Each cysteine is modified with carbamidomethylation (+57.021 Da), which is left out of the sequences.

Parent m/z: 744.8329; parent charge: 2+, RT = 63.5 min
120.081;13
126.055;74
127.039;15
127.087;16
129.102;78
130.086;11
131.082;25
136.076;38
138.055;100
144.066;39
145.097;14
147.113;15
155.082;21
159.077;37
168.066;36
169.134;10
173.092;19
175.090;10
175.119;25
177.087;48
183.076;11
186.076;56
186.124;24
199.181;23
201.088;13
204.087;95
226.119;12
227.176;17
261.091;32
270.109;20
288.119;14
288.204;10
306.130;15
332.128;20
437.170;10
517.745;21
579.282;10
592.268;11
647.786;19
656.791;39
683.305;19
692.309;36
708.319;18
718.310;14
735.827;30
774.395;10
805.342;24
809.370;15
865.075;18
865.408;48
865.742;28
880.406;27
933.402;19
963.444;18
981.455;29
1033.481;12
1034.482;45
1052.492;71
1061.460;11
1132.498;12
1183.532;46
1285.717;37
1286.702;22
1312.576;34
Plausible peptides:
1) GKYTEETATAMEAS	99%
PTMs: none; Chemical formula: C61H97N15O26S; Theoretical neutral mass: 1487.6450 Da; Error: +4.2 ppm; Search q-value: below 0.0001; Protein: Ribosomal protein L26 (RpL26, Q5UAR3); Position in protein: 135-148; Species: Bombyx mori; Order taken from the database: G1-K2, Y3-E5
Assignments: b10 (1052.492) | y2 (177.087) | b11 (1183.532) | b10-H2O (1034.482) | b12²⁺ (656.791) | Imm-Y (136.076) | y2-H2O (159.077) | b13²⁺ (692.309) | b12 (1312.576) | prec-H2O²⁺ (735.827) | b9 (981.455) | b8 (880.406) | b2 (186.124) | b10-H2O²⁺ (517.745) | AME internal (332.128) | b12-H2O²⁺ (647.786) | b13-H2O²⁺ (683.305) | b9-H2O (963.444) | b6 (708.319) | b7 (809.370) | y3 (306.130) | y3-H2O (288.119) | b11²⁺ (592.268) | y4 (437.170) | b5 (579.282)

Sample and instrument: organism=Bombyx mori. Sample details: extract: HILIC glycopeptide enrichment, trypsin in-solution digest. Enzyme: trypsin. Data were collected with HCD fragmentation on Q Exactive HF.